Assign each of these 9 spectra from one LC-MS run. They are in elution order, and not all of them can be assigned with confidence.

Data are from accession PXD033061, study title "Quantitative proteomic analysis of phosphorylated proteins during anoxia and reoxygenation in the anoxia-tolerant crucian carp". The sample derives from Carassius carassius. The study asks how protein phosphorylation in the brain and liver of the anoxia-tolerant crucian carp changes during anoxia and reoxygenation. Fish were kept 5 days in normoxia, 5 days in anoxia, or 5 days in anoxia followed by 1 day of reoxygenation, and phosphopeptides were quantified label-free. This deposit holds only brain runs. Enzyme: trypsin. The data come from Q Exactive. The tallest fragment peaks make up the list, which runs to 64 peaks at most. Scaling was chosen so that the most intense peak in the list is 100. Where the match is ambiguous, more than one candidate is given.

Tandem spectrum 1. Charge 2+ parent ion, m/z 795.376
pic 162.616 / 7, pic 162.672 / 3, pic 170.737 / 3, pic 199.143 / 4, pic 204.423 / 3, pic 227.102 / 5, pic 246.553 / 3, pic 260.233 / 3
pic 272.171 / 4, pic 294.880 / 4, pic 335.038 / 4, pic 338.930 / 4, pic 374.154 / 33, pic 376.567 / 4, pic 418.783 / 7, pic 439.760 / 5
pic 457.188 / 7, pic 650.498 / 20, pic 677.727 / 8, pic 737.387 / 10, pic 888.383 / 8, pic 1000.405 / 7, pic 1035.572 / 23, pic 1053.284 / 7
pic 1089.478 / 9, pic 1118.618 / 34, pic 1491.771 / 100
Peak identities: 199.143 [b2], 374.154 [y3], 457.188 [y4-98], 1035.572 [b9], 1118.618 [b10-98]
Call: VVVHKETEIT[Phospho]PEE [more likely than not]

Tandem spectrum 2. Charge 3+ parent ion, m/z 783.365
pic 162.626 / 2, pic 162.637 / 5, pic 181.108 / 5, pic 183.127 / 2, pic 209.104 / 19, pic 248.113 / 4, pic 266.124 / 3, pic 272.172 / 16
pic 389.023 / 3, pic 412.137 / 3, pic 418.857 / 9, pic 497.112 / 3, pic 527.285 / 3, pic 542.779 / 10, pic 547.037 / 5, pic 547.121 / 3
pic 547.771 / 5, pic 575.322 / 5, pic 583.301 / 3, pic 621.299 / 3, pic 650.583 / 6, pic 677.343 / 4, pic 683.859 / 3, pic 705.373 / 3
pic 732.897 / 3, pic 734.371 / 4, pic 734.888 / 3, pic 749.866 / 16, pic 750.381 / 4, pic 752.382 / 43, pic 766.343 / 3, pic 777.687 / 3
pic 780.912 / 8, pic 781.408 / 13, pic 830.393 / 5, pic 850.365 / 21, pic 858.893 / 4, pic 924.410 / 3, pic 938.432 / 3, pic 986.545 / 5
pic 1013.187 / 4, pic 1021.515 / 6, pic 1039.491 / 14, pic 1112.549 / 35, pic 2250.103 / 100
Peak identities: 181.108 [a2], 209.104 [b2], 248.113 [b3-18], 266.124 [b3], 272.172 [y2], 547.771 [b11-18^2], 575.322 [b6], 621.299 [int PHVTAD], 749.866 [b15^2], 752.382 [y6-98], 777.687 [parent-17^3], 850.365 [y6], 938.432 [y8-98], 1021.515 [y19-98^2], 1039.491 [y9-98], 1112.549 [b11]
Call: HAGPLVESSPHVTADPQWS[Phospho]PR [highly likely]

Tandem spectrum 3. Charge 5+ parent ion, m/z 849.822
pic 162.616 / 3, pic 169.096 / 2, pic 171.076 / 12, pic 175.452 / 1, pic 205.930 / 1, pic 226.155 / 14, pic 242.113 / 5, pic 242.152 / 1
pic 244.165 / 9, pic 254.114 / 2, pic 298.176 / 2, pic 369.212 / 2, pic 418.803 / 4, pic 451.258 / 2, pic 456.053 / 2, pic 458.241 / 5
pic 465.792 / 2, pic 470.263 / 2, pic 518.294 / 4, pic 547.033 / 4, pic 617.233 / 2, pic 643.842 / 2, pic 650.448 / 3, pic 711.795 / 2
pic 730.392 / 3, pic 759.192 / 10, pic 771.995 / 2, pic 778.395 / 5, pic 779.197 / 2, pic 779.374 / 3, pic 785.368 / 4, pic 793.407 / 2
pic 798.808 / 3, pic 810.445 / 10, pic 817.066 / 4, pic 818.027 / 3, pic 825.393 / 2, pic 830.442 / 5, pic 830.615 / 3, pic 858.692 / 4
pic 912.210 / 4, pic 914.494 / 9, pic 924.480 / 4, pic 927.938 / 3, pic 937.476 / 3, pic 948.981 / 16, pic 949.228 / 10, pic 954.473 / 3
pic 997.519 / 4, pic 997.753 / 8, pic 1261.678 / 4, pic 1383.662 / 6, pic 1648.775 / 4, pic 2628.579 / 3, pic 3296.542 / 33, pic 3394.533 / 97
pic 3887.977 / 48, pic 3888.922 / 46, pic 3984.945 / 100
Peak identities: 169.096 [int AP], 171.076 [b2-98], 226.155 [y2-18], 242.113 [b3-98], 244.165 [y2], 298.176 [int PVT], 369.212 [int PAVT], 470.263 [y4], 518.294 [y10^2], 730.392 [y14^2], 793.407 [y8-17], 830.442 [y16^2], 914.494 [y18^2], 1261.678 [y12], 3887.977 [y37-18]
Call: S[Phospho]TAPPPPS[Phospho]PEPKPPVTPEPEPKPAVTPTPEPKPAATPEPK [less likely] or S[Phospho]TAPPPPSPEPKPPVT[Phospho]PEPEPKPAVTPTPEPKPAATPEPK [less likely] or STAPPPPS[Phospho]PEPKPPVT[Phospho]PEPEPKPAVTPTPEPKPAATPEPK [less likely] or STAPPPPSPEPKPPVT[Phospho]PEPEPKPAVT[Phospho]PTPEPKPAATPEPK [less likely]
These differ only in where the modification sits.

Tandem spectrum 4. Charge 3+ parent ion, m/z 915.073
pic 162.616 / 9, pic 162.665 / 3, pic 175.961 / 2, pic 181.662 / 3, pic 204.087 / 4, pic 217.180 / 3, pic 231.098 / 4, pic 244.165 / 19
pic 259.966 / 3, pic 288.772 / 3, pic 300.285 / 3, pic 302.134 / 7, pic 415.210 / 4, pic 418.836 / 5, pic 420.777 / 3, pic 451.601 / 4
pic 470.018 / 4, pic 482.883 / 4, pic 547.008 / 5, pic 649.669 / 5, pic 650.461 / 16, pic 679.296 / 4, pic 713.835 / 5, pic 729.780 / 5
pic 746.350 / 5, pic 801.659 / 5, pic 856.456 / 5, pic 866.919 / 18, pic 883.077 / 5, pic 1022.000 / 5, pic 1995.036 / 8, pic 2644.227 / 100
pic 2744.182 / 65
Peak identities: 231.098 [b2], 244.165 [y2], 302.134 [b3], 679.296 [b13-98^2]
Call: TEALKDEDDAET[Phospho]GLTDTEKEVEPK [less likely] or TEALKDEDDAETGLT[Phospho]DTEKEVEPK [less likely] or TEALKDEDDAETGLTDT[Phospho]EKEVEPK [less likely]
These differ only in where the modification sits.

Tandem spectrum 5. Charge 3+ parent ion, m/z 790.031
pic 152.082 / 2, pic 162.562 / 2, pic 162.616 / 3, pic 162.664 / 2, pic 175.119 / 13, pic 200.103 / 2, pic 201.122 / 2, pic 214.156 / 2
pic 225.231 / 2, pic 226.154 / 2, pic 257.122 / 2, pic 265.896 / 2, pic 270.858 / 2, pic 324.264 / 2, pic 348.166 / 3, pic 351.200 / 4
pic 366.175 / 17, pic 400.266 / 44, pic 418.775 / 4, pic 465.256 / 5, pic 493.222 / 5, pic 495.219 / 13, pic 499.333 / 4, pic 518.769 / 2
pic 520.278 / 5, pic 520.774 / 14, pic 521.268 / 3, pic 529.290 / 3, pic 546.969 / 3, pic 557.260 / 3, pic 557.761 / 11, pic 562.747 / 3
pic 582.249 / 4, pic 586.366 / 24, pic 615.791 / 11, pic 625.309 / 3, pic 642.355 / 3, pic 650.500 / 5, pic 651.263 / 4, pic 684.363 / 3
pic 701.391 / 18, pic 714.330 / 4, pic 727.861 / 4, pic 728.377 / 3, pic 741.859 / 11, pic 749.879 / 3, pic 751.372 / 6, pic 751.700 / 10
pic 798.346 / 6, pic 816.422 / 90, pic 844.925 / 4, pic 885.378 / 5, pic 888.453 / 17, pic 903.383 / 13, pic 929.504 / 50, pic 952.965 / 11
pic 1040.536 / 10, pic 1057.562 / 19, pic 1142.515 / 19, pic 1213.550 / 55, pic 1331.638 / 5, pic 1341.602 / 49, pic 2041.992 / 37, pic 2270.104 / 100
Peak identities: 175.119 [y1], 200.103 [int AQ], 201.122 [a2], 226.154 [int PK], 257.122 [int GAQ], 348.166 [b3-18], 351.200 [y6^2], 366.175 [b3], 400.266 [y3], 465.256 [y8^2], 495.219 [b4], 499.333 [y4], 520.278 [y9-18^2], 520.774 [y9-17^2], 529.290 [y9^2], 582.249 [b5], 586.366 [y5], 684.363 [y6-17], 701.391 [y6], 798.346 [b7-18], 816.422 [y7], 844.925 [y16-98^2], 885.378 [b8-18], 888.453 [y17-98^2], 903.383 [b8], 929.504 [y8], 952.965 [y18-98^2], 1040.536 [y9-17], 1057.562 [y9], 1142.515 [b11-98], 1213.550 [b12-98], 1341.602 [b13-98], 2041.992 [y19-98]
Call: DLHESSFSLS[Phospho]GAQIDDSVPKR [highly likely]

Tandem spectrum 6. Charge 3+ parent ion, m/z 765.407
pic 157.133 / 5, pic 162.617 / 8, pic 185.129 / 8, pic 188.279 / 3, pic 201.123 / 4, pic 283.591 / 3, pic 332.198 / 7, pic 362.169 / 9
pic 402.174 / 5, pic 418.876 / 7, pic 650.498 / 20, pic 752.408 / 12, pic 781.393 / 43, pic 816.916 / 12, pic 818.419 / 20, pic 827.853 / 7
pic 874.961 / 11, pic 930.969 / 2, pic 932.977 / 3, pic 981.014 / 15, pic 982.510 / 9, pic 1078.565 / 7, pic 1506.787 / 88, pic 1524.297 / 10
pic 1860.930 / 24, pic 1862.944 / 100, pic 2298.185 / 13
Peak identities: 157.133 [a2], 185.129 [b2], 332.198 [b3], 362.169 [int FVD], 818.419 [y14^2], 874.961 [y15^2], 1506.787 [y13]
Call: AIFVDLEPTVIDEVRTGTYR [highly likely]

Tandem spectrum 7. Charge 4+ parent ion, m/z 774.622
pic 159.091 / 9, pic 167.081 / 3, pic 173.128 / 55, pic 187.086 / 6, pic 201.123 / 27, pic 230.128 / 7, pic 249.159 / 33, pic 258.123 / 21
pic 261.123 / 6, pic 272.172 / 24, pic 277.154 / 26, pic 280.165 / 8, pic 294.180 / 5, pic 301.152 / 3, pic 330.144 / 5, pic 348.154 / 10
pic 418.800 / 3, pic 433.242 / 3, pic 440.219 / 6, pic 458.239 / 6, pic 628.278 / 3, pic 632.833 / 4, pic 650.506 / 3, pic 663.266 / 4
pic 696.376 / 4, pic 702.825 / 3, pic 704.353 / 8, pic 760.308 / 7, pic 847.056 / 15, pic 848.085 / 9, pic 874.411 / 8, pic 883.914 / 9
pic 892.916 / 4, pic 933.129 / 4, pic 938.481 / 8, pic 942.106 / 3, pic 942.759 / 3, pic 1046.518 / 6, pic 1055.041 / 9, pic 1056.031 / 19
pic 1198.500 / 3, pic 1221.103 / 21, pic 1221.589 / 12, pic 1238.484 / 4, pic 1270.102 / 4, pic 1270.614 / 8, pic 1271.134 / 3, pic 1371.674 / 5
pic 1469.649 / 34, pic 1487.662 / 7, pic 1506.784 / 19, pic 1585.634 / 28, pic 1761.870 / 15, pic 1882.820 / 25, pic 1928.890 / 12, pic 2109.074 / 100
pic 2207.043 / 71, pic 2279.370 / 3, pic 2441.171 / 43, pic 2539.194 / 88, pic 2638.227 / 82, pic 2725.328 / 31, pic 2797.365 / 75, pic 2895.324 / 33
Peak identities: 159.091 [immonium W], 173.128 [a2], 201.123 [b2], 230.128 [int AW-28], 258.123 [int AW], 277.154 [y2-17], 294.180 [y2], 301.152 [int VSN], 458.239 [b4], 632.833 [y10^2], 847.056 [y21^3], 942.106 [y23^3], 1055.041 [y18-98^2], 1221.103 [y21-98^2], 1270.614 [b22-18^2], 1506.784 [y12], 1761.870 [y15-98], 2109.074 [y18-98], 2207.043 [y18], 2441.171 [y21-98], 2638.227 [y22], 2797.365 [y24-98], 2895.324 [y24]
Call: TVAWVSNMPHLS[Phospho]ADIESLRVDREDFK [highly likely]

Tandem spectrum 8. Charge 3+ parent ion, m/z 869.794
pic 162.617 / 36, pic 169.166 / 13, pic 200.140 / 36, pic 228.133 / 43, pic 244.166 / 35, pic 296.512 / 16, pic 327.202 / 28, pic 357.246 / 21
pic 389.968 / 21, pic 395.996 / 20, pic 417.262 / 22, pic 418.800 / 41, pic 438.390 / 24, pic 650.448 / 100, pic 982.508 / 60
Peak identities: 200.140 [a2], 228.133 [b2], 244.166 [y2], 327.202 [b3], 357.246 [y3], 982.508 [y8]
Call: NIVEAAAVRDISEASVFDSYILPK [about even]

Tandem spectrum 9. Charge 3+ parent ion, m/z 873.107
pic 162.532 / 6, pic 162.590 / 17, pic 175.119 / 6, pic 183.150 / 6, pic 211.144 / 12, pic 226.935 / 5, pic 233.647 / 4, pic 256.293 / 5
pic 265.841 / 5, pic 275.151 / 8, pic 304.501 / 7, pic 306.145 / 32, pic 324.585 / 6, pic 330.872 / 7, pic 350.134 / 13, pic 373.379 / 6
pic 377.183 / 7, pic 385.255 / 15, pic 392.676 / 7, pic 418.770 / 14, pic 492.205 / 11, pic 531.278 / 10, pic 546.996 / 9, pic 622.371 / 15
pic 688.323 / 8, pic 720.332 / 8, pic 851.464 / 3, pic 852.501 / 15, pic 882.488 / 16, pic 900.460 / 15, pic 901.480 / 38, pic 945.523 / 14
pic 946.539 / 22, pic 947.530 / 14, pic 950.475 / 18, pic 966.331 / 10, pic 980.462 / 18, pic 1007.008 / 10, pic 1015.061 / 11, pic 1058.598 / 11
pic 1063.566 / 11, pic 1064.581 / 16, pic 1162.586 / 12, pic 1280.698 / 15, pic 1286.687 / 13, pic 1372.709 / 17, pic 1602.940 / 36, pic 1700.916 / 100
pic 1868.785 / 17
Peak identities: 175.119 [y1], 183.150 [int PL-28], 211.144 [int PL], 306.145 [b3], 350.134 [int YAD], 377.183 [b4], 385.255 [y3], 492.205 [b5], 622.371 [y6-98], 720.332 [y6], 882.488 [y8-98], 901.480 [y16-98^2], 950.475 [y16^2], 980.462 [y8], 1007.008 [y17^2], 1063.566 [y18^2], 1162.586 [y10-98], 1700.916 [y15-98]
Call: AAYADLLTPLISKLS[Phospho]PYPAS[Phospho]PLR [highly likely] or AAYADLLTPLIS[Phospho]KLSPYPAS[Phospho]PLR [less likely]
These differ only in where the modification sits.